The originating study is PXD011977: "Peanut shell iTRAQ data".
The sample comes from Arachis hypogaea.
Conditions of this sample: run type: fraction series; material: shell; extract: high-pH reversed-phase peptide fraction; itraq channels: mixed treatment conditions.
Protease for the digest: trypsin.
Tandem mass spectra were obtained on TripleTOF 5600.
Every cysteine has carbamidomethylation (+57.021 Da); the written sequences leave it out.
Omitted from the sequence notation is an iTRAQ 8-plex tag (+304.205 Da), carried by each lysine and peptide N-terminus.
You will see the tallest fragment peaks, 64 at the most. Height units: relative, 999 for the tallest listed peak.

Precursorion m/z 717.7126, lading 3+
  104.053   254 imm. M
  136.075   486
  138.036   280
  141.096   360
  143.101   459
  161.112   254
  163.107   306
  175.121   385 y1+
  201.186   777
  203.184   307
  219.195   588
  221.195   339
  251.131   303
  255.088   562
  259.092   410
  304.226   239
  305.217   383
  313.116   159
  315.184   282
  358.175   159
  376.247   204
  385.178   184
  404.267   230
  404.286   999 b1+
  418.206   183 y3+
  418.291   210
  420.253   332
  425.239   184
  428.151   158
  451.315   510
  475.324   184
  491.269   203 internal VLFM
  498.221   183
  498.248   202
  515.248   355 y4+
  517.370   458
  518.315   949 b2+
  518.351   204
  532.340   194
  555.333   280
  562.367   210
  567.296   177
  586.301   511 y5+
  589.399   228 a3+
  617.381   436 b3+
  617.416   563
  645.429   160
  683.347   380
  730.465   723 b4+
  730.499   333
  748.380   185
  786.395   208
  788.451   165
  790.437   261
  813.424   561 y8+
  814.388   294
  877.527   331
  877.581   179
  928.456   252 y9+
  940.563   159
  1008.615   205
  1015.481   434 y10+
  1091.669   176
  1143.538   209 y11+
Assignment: VNVLFMQSDGGLAPENR
Certainty: 99%
Molecular formula: C86[13C]7H151N26[15N]O29S
Precursor error: +2.9 ppm
Explained intensity: 32%